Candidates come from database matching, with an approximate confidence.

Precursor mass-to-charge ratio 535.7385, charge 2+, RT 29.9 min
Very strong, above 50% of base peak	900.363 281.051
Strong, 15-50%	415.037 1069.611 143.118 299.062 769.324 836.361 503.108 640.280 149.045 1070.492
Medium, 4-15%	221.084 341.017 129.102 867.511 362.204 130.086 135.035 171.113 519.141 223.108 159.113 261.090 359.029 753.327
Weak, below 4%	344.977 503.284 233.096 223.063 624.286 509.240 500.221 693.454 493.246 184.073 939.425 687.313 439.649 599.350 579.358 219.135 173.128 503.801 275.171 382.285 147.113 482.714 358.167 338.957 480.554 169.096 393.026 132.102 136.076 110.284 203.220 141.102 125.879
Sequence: AVMEMM[Oxidation]SQK (prob. 60%) / AVMEM[Oxidation]MSQK (prob. 35%)
Protein match: Prefoldin subunit 5 (PFDN5, Q99471); Location: 130-138; Species: Homo sapiens
Marked peaks (top candidate): 900.363 = y(7), 143.118 = a(2), 769.324 = y(6), 836.361 = y(7)-CH4SO, 640.280 = y(5), 129.102 = y(1)-H2O, 362.204 = y(3), 130.086 = y(1)-NH3, 171.113 = b(2), 509.240 = y(4), 500.221 = y(8)++, 275.171 = y(2), 147.113 = y(1)

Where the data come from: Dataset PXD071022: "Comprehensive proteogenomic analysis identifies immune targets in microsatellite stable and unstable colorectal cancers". This one is from Homo sapiens. Recorded for this sample: material: primary tumor tissue (colon); clinical group: gastrointestinal stromal tumor; extract: HLA class I peptides (W6/32 immunoprecipitation). Digestion enzyme: none used. Measured on Orbitrap Ascend.